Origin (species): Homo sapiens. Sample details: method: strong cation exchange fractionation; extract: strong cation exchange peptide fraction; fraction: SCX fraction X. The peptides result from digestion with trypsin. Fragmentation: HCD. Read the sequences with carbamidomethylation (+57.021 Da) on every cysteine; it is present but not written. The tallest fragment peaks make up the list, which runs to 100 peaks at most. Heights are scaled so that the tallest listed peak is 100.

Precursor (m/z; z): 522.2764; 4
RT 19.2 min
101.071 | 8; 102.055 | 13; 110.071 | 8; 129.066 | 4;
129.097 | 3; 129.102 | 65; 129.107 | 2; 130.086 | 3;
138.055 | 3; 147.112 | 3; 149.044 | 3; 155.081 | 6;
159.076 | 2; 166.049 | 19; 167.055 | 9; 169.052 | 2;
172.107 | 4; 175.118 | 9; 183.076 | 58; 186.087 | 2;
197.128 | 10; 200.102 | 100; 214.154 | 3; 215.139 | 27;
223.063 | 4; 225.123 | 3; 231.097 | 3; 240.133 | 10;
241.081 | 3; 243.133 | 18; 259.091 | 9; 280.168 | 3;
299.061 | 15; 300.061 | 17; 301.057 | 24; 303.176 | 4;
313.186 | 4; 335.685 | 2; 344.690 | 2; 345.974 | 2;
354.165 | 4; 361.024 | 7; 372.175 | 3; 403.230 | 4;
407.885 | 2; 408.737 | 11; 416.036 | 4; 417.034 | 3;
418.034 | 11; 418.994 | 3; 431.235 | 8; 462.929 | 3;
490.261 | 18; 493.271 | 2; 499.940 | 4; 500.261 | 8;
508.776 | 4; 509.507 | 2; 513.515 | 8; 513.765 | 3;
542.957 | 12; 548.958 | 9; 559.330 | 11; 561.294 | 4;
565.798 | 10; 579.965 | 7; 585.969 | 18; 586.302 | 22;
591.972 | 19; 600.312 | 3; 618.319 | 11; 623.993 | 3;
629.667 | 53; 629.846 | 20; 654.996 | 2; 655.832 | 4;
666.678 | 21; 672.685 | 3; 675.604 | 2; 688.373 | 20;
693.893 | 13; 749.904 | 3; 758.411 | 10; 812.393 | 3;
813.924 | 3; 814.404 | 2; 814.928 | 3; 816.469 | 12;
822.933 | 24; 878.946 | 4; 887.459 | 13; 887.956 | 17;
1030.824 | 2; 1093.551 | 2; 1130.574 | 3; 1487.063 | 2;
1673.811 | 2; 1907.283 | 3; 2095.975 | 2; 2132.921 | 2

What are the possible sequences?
{"AQIEEEKKNAEKEKQQR": 0.99}

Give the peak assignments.
101.071 is Imm-Q; 102.055 is Imm-E; 172.107 is a2; 175.118 is y1; 183.076 is b2-NH3; 186.087 is internal NA; 200.102 is b2; 215.139 is internal IE-CO; 225.123 is internal IE-H2O; 231.097 is internal EE-CO; 241.081 is internal EE-H2O; 243.133 is internal IE; 259.091 is internal EE; 280.168 is y4^2+; 303.176 is y2; 313.186 is b3; 335.685 is y5-H2O^2+; 344.690 is y5^2+; 354.165 is internal IEE-H2O; 372.175 is internal IEE; 408.737 is y6^2+; 431.235 is y3; 462.929 is y11^3+; 500.261 is y8-NH3^2+; 508.776 is y8^2+; 548.958 is y13^3+; 559.330 is y4; 565.798 is y9^2+; 591.972 is y14^3+; 629.667 is y15^3+; 629.846 is y10^2+; 688.373 is y5; 693.893 is y11^2+; 749.904 is y12-NH3^2+; 758.411 is y12^2+; 813.924 is y13-H2O^2+; 816.469 is y6; 822.933 is y13^2+; 878.946 is y14-NH3^2+; 887.459 is y14^2+; 887.956 is y14^2+ isotope

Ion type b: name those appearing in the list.
b2 and b3.

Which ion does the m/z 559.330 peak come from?
The ion y4 accounts for m/z 559.330: the last 4 residues (KQQR), charge 1+.